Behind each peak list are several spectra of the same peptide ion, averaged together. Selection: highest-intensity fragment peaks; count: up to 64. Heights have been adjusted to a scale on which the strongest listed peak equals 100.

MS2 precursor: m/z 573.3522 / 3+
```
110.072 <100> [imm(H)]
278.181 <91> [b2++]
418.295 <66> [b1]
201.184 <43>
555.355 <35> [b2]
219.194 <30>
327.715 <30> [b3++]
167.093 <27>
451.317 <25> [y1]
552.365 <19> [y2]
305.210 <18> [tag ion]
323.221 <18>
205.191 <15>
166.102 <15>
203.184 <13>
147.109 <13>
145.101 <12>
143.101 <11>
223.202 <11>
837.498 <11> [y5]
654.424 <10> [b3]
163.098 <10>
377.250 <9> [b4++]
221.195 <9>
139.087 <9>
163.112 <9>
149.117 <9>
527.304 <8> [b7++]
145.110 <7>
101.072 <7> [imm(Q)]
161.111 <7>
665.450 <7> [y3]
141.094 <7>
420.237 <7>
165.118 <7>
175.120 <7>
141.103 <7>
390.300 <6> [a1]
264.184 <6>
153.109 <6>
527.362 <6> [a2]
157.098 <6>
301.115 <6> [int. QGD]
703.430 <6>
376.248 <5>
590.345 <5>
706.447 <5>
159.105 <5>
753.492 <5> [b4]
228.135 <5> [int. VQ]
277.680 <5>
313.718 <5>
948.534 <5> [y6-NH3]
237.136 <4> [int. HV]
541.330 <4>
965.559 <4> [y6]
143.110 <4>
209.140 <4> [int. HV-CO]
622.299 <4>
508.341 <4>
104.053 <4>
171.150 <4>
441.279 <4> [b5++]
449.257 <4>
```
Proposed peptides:
1. (itraq8)-IHVVQGDITK(itraq8) | 0.99
Chemical formula: C63[13C]14H132N20[15N]2O21 | Calculated mass: 1717.0348 Da | Share of listed intensity explained: 56% | Backbone bonds with an ion: 8 of 9 | Organism: Escherichia coli

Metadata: This sample is of Escherichia coli origin. Fragmentation used: HCD.